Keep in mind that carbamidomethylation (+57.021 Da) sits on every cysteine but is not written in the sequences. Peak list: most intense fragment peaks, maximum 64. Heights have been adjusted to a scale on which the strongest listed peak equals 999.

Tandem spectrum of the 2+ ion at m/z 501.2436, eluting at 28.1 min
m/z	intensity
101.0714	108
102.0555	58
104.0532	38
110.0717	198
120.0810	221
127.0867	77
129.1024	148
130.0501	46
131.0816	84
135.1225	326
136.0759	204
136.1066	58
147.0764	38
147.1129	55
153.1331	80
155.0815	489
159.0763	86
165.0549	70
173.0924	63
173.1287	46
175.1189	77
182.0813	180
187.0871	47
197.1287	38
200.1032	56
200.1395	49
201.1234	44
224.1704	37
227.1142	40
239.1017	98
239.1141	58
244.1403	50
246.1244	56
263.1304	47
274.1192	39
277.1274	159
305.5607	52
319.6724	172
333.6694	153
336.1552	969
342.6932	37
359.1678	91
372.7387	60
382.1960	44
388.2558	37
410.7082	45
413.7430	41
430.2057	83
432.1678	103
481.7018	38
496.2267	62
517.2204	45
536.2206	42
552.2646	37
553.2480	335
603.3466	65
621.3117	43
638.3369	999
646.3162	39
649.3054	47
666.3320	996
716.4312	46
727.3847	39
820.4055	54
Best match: SRDHGLPGY - confident
Mods: none | Error: +0.0 ppm | Explained intensity: 64% | Termini: one end was not made by the enzyme | Order not shown by the fragments: S1-R2
Annotation: 182.0813 y1+, 239.1017 y2+, 336.1552 y3+, 244.1403 b2+, 359.1678 b3+, 496.2267 b4+, 553.2480 b5+, 277.1274 b5++, 666.3320 b6+, 333.6694 b6++, 382.1960 b7++, 820.4055 b8+, 410.7082 b8++, 227.1142 b2-NH3+, 536.2206 b5-NH3+, 649.3054 b6-NH3+, 638.3369 a6+, 127.0867 int(PG-CO), 155.0815 int(PG), 110.0717 H immonium, 136.0759 Y immonium

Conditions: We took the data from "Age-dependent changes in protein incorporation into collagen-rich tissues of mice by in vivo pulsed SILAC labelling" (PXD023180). Source organism: Mus musculus. Conditions of this sample: treatment: pulsed SILAC heavy lysine diet. Proteolysis was carried out with trypsin. Ions fragmented via HCD.